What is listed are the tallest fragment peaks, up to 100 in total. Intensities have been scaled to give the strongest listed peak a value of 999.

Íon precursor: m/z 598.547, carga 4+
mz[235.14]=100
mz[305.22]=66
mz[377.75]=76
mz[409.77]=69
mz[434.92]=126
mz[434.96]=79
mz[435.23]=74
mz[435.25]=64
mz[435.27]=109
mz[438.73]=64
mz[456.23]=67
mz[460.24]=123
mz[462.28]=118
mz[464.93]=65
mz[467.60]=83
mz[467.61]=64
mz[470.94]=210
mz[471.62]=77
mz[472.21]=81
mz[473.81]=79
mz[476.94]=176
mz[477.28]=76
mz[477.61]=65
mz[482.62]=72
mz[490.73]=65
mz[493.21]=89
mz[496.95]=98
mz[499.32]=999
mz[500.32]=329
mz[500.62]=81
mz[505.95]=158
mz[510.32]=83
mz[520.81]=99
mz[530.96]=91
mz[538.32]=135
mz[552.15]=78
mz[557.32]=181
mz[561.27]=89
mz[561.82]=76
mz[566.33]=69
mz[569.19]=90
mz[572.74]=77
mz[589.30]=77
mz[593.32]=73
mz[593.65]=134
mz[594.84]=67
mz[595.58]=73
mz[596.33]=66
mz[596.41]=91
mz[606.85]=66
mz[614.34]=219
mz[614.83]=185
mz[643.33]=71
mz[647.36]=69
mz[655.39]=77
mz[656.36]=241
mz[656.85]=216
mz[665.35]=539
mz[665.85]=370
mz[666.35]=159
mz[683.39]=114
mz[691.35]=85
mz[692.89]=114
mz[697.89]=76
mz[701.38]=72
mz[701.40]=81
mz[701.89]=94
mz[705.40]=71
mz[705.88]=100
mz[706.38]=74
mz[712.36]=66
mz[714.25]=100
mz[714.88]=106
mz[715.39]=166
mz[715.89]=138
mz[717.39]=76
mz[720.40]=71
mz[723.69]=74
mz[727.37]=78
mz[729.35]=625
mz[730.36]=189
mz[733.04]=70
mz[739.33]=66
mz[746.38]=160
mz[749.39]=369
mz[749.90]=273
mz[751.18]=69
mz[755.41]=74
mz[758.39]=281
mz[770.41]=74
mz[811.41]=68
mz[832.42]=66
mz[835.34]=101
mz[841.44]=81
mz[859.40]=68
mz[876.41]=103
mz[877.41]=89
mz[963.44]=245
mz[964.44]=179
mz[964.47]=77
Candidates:
1. TDKDTGKPKGEATVSFDDPPSAK, 99%
Modifications: none | Calculated mass: 2390.1601 Da | Share of listed intensity explained: 39% | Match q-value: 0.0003 | Protein's organism: Homo sapiens | Neutral mass: 2390.159 Da | Cleavage: one end was not made by the enzyme
Fragment assignments:
- 305.22: y3
- 499.32: y5
- 614.34: y6
- 729.35: y7
- 876.41: y8
- 963.44: y9
- 460.24: b4
- 561.27: b5
- 746.38: b7
- 614.83: b12^2
- 665.35: b13^2
- 714.88: b14^2
- 712.36: y7-NH3
- 859.40: y8-NH3
- 656.36: b13-H2O^2
- 705.88: b14-H2O^2
- 749.39: b22^3 or b15-H2O^2
- 500.32: y5 13C
- 730.36: y7 13C
- 964.44: y9 13C

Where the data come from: The sample analysed here came from Homo sapiens. Sample conditions: material: neural retina; clinical group: healthy (no visual impairment). The protease used was chymotrypsin. Note that the instrument was timsTOF Pro 2. Low-resolution MS/MS; allow 0.5 m/z on fragment masses.